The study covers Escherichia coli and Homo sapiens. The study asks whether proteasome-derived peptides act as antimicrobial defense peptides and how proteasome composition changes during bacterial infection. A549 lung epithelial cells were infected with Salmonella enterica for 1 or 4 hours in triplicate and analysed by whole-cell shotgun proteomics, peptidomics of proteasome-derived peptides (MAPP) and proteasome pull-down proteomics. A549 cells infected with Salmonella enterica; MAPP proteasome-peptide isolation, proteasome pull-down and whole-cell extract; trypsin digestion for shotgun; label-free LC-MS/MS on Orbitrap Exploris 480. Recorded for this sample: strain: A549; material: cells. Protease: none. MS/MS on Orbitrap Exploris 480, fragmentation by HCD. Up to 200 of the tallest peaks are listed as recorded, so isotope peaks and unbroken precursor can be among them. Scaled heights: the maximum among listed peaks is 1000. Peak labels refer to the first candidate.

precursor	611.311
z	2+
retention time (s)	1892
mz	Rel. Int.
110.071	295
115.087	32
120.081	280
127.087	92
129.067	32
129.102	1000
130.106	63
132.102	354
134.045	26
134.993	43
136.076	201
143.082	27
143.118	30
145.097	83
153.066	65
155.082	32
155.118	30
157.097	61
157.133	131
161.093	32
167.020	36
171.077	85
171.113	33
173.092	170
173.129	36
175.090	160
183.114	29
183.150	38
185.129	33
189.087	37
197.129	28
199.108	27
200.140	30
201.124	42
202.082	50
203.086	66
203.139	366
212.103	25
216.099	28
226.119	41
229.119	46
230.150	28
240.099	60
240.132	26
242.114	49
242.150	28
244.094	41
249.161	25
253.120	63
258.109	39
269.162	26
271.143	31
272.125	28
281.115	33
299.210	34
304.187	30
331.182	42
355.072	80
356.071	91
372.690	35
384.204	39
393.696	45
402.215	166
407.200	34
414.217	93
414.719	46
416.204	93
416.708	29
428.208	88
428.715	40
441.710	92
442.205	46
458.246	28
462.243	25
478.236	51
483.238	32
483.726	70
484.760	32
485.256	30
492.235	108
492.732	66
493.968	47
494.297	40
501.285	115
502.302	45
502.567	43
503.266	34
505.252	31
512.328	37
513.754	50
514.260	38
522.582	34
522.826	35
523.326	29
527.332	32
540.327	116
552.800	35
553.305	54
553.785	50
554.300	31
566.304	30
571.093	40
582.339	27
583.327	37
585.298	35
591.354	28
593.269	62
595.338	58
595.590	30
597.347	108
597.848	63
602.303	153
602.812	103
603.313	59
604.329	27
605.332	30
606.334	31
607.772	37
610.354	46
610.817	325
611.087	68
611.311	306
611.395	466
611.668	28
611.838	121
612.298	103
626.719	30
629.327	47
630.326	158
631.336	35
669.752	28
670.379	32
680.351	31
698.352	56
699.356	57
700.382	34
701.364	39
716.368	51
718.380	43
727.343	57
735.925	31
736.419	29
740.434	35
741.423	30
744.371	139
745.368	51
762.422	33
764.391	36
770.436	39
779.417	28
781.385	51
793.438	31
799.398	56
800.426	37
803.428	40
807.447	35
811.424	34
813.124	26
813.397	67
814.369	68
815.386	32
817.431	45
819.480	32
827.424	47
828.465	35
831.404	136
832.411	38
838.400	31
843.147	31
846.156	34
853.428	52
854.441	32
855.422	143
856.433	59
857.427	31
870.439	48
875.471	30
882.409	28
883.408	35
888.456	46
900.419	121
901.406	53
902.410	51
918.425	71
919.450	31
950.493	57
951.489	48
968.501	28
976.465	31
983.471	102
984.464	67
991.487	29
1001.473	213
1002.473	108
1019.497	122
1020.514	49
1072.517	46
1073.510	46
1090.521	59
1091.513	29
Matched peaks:
| m/z | ion |
|---|---|
| 132.102 | y1 +I |
| 203.139 | y2 +A |
| 304.187 | y3 +T |
| 203.086 | b2 +AM |
| 331.182 | b3 +K |
| 402.215 | b4 +A |
| 501.285 | b5 +V |
| 630.326 | b6 +E |
| 744.371 | b7 +N |
| 372.690 | b7++ |
| 831.404 | b8 +S |
| 416.204 | b8++ |
| 918.425 | b9 +S |
| 1090.521 | b11 +TA |
| 185.129 | y2-H2O |
| 384.204 | b4-H2O |
| 727.343 | b7-NH3 |
| 813.397 | b8-H2O |
| 814.369 | b8-NH3 |
| 407.200 | b8-H2O++ |
| 900.419 | b9-H2O |
| 901.406 | b9-NH3 |
| 1001.473 | b10-H2O |
| 1072.517 | b11-H2O |
| 175.090 | a2 |
| 602.303 | p-H2O++ |
| 611.311 | p++ |
| 299.210 | internal KAV |
| 416.708 | b8++ isotope |
| 745.368 | b7 isotope |
| 832.411 | b8 isotope |
| 902.410 | b9-NH3 isotope |
| 1002.473 | b10-H2O isotope |
Peptide: AMKAVENSSTAI [99%]
Modifications: none
Formula: C50H88N14O19S
Theoretical neutral mass: 1220.6071 Da
Explained intensity: 26%
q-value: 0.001
Protein match: Proteasome subunit alpha type-3 (PSMA3, P25788)
Position in protein: 27-38
Species: Homo sapiens
Stretches of unproven order: A1-M2